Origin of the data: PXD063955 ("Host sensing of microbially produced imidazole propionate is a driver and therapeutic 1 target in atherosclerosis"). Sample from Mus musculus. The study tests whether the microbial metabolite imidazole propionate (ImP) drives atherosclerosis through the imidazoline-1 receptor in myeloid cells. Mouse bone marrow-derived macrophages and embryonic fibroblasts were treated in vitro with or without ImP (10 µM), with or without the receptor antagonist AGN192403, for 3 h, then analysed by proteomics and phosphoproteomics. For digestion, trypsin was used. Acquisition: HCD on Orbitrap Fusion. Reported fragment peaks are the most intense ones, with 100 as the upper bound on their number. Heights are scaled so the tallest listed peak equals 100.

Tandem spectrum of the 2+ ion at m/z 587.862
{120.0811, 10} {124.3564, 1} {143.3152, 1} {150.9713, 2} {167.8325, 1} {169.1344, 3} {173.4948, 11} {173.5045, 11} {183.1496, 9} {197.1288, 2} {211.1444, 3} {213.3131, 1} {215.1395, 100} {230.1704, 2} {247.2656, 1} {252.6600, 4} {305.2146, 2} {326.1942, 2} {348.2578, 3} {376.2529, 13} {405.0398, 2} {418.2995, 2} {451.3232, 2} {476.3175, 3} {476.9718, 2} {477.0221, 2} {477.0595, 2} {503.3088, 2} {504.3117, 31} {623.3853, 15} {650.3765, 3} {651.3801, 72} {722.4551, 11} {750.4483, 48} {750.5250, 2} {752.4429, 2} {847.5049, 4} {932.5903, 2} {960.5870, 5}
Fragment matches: 215.1395: y2; 376.2529: b1; 504.3117: b2; 651.3801: b3; 750.4483: b4; 847.5049: b5; 960.5870: b6; 197.1288: y2-H2O; 348.2578: a1; 476.3175: a2; 623.3853: a3; 722.4551: a4; 932.5903: a6; 183.1496: int PL-CO; 211.1444: int PL; 120.0811: imm F; 305.2146: cleaved tag
Candidates:
  (tmtpro)-AQFVPLPV, probability 0.99
Modifications: a TMTpro tag on the N-terminus | Formula: C51[13C]7H92N10[15N]2O13 | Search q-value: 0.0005 | From protein: Alpha-2-HS-glycoprotein (AHSG, P12763) | Protein's organism: Bos taurus | Measured neutral mass: 1173.709 Da | Specificity: one end was not made by the enzyme